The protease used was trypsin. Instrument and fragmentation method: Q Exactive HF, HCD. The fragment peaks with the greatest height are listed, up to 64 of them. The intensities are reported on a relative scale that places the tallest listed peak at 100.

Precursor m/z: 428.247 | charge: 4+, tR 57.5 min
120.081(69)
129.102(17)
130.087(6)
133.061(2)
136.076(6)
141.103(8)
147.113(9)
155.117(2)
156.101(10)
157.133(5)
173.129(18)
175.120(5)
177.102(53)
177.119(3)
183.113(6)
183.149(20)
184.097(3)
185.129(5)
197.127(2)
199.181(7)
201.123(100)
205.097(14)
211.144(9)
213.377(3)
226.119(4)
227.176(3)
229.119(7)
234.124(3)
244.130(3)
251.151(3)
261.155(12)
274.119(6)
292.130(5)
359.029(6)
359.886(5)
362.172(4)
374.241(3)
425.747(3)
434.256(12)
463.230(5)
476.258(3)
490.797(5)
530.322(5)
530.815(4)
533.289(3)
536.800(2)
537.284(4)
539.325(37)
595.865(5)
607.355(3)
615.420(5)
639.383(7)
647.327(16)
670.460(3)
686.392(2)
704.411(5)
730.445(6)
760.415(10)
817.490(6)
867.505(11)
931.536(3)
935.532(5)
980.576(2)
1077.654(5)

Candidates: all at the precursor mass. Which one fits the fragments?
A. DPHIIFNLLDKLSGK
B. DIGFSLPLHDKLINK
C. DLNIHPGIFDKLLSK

The answer is B. The b and y ion matches total 2 for A, 14 for B and 3 for C.

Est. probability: 0.99
Annotation:
147.113 → y(1)
261.155 → y(2)
374.241 → y(3)
615.420 → y(5)
730.445 → y(6)
867.505 → y(7)
434.256 → y(7)++
490.797 → y(8)++
1077.654 → y(9)
539.325 → y(9)++
359.886 → y(9)+++
595.865 → y(10)++
639.383 → y(11)++
229.119 → b(2)
129.102 → y(1)-H2O
130.087 → y(1)-NH3
244.130 → y(2)-NH3
425.747 → y(7)-NH3++
530.322 → y(9)-H2O++
530.815 → y(9)-NH3++
704.411 → y(12)-NH3++
201.123 → a(2)
177.102 → internal GF-CO
183.149 → internal LP-CO
199.181 → internal LI-CO
205.097 → internal GF
211.144 → internal LP
227.176 → internal LI
251.151 → internal LH
274.119 → internal GFS-H2O
292.130 → internal GFS
463.230 → internal PLHD
120.081 → imm(F)